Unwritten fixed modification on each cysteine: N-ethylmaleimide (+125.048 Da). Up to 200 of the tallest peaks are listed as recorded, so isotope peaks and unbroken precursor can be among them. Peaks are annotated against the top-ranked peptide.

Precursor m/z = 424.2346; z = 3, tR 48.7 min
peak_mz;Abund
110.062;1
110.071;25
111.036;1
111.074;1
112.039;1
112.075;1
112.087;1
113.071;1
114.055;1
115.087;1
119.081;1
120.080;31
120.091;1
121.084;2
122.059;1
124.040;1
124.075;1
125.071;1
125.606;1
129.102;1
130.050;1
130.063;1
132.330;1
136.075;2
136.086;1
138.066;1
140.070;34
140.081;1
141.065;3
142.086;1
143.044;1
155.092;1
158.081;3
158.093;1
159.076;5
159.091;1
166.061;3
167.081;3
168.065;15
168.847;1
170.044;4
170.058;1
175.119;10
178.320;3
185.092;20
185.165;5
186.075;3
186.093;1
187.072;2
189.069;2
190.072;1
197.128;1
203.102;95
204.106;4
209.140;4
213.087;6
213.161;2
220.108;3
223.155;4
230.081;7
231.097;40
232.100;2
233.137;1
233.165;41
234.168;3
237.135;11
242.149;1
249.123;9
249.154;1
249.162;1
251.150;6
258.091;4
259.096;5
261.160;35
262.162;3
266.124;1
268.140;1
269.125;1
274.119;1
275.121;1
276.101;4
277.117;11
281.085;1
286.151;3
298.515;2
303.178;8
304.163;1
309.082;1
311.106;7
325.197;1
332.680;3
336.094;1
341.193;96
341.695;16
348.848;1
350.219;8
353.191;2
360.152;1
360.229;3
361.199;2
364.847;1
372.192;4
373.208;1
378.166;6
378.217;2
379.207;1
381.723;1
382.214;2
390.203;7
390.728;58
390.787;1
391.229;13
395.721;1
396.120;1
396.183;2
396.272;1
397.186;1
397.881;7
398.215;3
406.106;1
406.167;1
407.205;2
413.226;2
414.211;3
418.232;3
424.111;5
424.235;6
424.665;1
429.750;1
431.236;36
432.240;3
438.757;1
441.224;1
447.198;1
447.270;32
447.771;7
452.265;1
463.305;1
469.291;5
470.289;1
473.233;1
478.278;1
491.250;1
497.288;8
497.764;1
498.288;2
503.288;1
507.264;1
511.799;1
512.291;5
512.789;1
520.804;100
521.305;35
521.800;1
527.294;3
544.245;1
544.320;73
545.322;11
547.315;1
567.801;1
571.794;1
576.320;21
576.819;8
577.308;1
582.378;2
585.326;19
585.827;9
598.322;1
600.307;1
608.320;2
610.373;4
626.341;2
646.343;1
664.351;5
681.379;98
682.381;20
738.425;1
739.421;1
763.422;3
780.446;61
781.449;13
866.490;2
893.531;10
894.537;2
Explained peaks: 175.12 (y1), 303.18 (y2), 431.24 (y3), 544.32 (y4), 681.38 (y5), 341.19 (y5^2), 780.45 (y6), 390.73 (y6^2), 893.53 (y7), 447.27 (y7^2), 298.52 (y7^3), 520.80 (y8^2), 585.33 (y9^2), 231.10 (b2), 378.17 (b3), 491.25 (b4), 158.09 (y1-17), 286.15 (y2-17), 413.23 (y3-18), 414.21 (y3-17), 527.29 (y4-17), 664.35 (y5-17), 332.68 (y5-17^2), 763.42 (y6-17), 382.21 (y6-17^2), 438.76 (y7-17^2), 512.29 (y8-17^2), 576.32 (y9-18^2), 213.09 (b2-18), 360.15 (b3-18), 203.10 (a2), 418.23 (precursor-18^3), 424.24 (precursor^3), 185.17 (LV-28 internal), 209.14 (VH-28 internal), 213.16 (LV internal), 223.16 (HL-28 internal), 233.17 (FL-28 internal), 237.14 (VH internal), 242.15 (LQ internal), 249.12 (EF-28 internal), 251.15 (HL internal), 261.16 (FL internal), 277.12 (EF internal), 350.22 (LVH internal), 360.23 (FLV internal), 372.19 (EFL-18 internal), 379.21 (HLQ internal), 390.20 (EFL internal), 463.31 (LVHL internal), 478.28 (VHLQ internal), 497.29 (FLVH internal), 507.26 (HLQQ internal), 110.07 (H immonium), 112.09 (R-17 immonium), 120.08 (F immonium), 111.07 (H immonium isotope), 121.08 (F immonium isotope), 204.11 (a2 isotope), 232.10 (b2 isotope), 234.17 (FL-28 internal isotope), 262.16 (FL internal isotope), 341.70 (y5^2 isotope), 391.23 (y6^2 isotope), 432.24 (y3 isotope), 447.77 (y7^2 isotope), 498.29 (FLVH internal isotope), 512.79 (y8-17^2 isotope), 521.31 (y8^2 isotope), 545.32 (y4 isotope), 576.82 (y9-18^2 isotope), 585.83 (y9^2 isotope), 682.38 (y5 isotope), 781.45 (y6 isotope), 894.54 (y7 isotope)
Assignment: TEFLVHLQQR
Assignment confidence: 0.99
Competing matches: none
Elemental formula: C57H91N17O16
Precursor mass error: -0.8 ppm
Intensity explained: 83%
Order not fixed by the main ion series: none

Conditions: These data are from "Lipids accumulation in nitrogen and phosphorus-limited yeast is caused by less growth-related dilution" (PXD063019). Species listed for the study: Yarrowia lipolytica and Rhodotorula toruloides. Digestion was done with trypsin. The data were collected using HCD fragmentation.